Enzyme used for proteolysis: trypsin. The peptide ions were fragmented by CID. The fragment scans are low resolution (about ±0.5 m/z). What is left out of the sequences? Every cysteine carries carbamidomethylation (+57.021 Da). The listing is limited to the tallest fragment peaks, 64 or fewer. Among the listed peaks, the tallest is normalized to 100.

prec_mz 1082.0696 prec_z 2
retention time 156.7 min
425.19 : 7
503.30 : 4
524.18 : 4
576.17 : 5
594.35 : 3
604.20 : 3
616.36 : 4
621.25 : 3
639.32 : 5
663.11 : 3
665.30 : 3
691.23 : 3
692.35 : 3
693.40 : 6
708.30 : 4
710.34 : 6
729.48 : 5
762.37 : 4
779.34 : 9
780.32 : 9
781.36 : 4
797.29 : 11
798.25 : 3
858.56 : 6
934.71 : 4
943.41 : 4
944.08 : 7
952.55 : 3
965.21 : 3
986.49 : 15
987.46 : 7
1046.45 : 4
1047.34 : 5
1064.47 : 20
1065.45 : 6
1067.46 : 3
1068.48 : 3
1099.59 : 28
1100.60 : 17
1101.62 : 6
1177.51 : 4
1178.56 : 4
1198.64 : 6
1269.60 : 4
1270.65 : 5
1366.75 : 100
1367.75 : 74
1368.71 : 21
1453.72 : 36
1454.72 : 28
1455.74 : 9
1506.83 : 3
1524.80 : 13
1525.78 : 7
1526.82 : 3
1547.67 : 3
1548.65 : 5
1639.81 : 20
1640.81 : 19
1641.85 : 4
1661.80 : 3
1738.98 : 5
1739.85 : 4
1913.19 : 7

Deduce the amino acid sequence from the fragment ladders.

The precursor's neutral mass is 2162.125 Da, given m/z 1082.0696 and charge 2+.

y series read C-terminus first; origin at water plus a proton (19.018):
y? 503.30: +484.28 = residues left unassigned
y? 616.36: +113.06 = L/I
y? 729.48: +113.12 = L/I
y? 858.56: +129.08 = E
y? 986.49: +127.93 = K/Q
y? 1099.59: +113.10 = L/I
y? 1198.64: +99.05 = V
y? 1269.60: +70.96 = A
y? 1366.75: +97.15 = P
y? 1453.72: +86.97 = S
y? 1524.80: +71.08 = A
y? 1639.81: +115.01 = D
y? 1738.98: +99.17 = V
Beyond the last y ion, up to the whole peptide (MH+): 424.15 = residues left unassigned

b ions, from the N-terminus, starting at a proton (1.007):
b? 425.19: +424.18 = residues left unassigned
b? 524.18: +98.99 = V
b? 639.32: +115.14 = D
b? 710.34: +71.02 = A
b? 797.29: +86.95 = S
b? 1064.47: +267.18 = residues left unassigned
b? 1177.51: +113.04 = L/I
b? 1547.67: +370.16 = residues left unassigned

So far the sequence reads [424.18]VDASPAVL(K/Q)ELL[484.28], with masses in place of the unread parts. Mass does not tell L from I, so L stands for either.

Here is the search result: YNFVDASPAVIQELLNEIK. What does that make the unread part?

The gap of 424.18 is YNF, calculated 424.175.
The gap of 484.28 is NEIK, calculated 484.265.
Whole peptide: calculated 2162.126 Da, measured 2162.125.

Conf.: very high
Peak labels: 503.30 = y(4), 616.36 = y(5), 729.48 = y(6), 858.56 = y(7), 986.49 = y(8), 1099.59 = y(9), 1198.64 = y(10), 1269.60 = y(11), 1366.75 = y(12), 1453.72 = y(13), 1524.80 = y(14), 1639.81 = y(15), 1738.98 = y(16), 425.19 = b(3), 524.18 = b(4), 639.32 = b(5), 710.34 = b(6), 797.29 = b(7), 1064.47 = b(10), 1177.51 = b(11), 1547.67 = b(14), 1506.83 = y(14)-H2O, 621.25 = b(5)-H2O, 779.34 = b(7)-H2O, 1046.45 = b(10)-H2O, 1047.34 = b(10)-NH3, 798.25 = b(7) iso1, 987.46 = y(8) iso1, 1065.45 = b(10) iso1, 1100.60 = y(9) iso1, 1178.56 = b(11) iso1, 1367.75 = y(12) iso1, 1454.72 = y(13) iso1, 1525.78 = y(14) iso1, 1640.81 = y(15) iso1, 1739.85 = y(16) iso1